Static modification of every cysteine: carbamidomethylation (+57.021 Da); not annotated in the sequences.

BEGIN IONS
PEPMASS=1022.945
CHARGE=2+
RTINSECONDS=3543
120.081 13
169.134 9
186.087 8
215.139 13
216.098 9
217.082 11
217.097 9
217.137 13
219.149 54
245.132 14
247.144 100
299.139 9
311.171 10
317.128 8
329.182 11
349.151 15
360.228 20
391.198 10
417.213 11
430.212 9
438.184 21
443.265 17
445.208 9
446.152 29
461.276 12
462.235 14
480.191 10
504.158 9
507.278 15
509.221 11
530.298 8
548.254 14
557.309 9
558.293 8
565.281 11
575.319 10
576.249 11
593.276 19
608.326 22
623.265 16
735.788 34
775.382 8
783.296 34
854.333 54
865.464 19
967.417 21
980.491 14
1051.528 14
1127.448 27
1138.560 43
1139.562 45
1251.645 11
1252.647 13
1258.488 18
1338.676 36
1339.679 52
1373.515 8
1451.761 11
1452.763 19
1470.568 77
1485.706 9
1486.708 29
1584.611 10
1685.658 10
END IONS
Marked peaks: 438.184: y3; 509.221: y4; 623.265: y5; 783.296: y6; 854.333: y7; 967.417: y8; 1127.448: y9; 1258.488: y10; 1373.515: y11; 1470.568: y12; 735.788: y12++; 1584.611: y13; 1685.658: y14; 247.144: b2; 360.228: b3; 461.276: b4; 575.319: b5; 443.265: b4-H2O; 557.309: b5-H2O; 558.293: b5-NH3; 219.149: a2; 186.087: internal NA; 215.139: internal IT; 216.098: internal TN; 311.171: internal ITN-H2O; 329.182: internal ITN; 504.158: internal PDMC; 120.081: imm. F
Leading candidate: FVITNPDMCIACNACMK (prob. 99%)
PTMs: only the fixed ones
Molecular formula: C84H137N23O26S5
Calculated monoisotopic mass: 2043.8709 Da
Organism: Sulfurospirillum multivorans
Probably co-isolated: LMANYISISADGTVTGTTTK, charge 2, m/z 1022.52; its peaks: 245.132: b2; 430.212: b4; 507.278: y5; 593.276: b5; 608.326: y6; 865.464: y9; 980.491: y10; 1051.528: y11; 1138.560: y12; 1251.645: y13; 1338.676: y14; 1451.761: y15

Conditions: The study's record names Sulfurospirillum multivorans and Sulfurospirillum cavolei NBRC 109482. The sample: material: cells; extract: crude extract, short SDS gel cleanup. Enzyme used for proteolysis: trypsin. MS instrument: Orbitrap Fusion | fragmentation: HCD.